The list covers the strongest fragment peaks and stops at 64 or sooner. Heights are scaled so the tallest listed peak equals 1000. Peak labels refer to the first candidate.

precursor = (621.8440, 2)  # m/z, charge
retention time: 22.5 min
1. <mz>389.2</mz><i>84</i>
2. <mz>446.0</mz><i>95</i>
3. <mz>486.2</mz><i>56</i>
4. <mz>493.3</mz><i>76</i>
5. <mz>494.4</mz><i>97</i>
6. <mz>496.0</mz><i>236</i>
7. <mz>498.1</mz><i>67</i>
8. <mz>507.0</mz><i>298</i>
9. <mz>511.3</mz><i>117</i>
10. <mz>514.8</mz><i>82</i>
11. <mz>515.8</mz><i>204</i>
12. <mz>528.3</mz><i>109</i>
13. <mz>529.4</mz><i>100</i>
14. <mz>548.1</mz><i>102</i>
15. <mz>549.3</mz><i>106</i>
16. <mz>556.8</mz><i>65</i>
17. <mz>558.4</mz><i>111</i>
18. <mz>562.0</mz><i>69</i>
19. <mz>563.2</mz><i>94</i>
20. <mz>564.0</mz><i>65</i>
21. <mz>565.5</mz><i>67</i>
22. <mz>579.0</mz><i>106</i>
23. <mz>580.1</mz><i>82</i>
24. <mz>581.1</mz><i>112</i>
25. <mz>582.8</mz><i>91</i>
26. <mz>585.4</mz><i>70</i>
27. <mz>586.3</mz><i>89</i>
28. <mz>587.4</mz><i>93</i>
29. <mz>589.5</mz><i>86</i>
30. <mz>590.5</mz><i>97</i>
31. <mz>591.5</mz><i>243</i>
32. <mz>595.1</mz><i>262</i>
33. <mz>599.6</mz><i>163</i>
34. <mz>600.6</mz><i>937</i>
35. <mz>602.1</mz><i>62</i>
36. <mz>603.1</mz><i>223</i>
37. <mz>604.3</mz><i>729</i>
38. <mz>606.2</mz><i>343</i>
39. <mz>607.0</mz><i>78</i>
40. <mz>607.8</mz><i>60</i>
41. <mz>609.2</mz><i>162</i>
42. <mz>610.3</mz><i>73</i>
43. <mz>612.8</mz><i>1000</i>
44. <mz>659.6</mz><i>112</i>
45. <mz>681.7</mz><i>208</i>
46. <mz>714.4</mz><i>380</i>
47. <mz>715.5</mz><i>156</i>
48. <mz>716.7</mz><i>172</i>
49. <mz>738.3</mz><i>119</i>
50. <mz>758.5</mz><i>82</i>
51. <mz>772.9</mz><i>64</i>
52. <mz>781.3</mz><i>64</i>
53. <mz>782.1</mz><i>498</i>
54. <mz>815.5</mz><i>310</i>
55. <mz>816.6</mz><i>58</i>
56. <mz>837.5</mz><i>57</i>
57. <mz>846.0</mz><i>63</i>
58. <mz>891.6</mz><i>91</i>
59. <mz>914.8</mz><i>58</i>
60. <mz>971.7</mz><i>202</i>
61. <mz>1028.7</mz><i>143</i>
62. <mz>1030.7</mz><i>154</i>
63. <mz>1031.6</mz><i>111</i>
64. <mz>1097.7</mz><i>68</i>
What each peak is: [(612.8, "precursor-H2O(2+)"), (714.4, "y7"), (815.5, "y8"), (515.8, "y11(2+)"), (715.5, "y7 isotope"), (1030.7, "y11"), (511.3, "b6-H2O"), (1031.6, "y11 isotope"), (389.2, "y4"), (565.5, "y12(2+)"), (816.6, "y8 isotope"), (837.5, "b9-NH3")]
Candidate: LVGGTTPGK[Carbamyl]GGQK
Confidence: 0.35
Close rivals: another sequence or form (prob. 0.65)
Measured neutral mass: 1241.673 Da

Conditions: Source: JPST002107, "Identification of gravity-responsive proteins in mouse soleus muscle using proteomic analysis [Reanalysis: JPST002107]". Sampled organism(s): Mus musculus. Experimental condition: strain: C57BL/6J; material: soleus muscle; treatment: hypergravity. Proteolytic enzyme: trypsin. Analysis was carried out on LTQ Orbitrap Elite. Expect fragment mass errors of up to 0.5 m/z.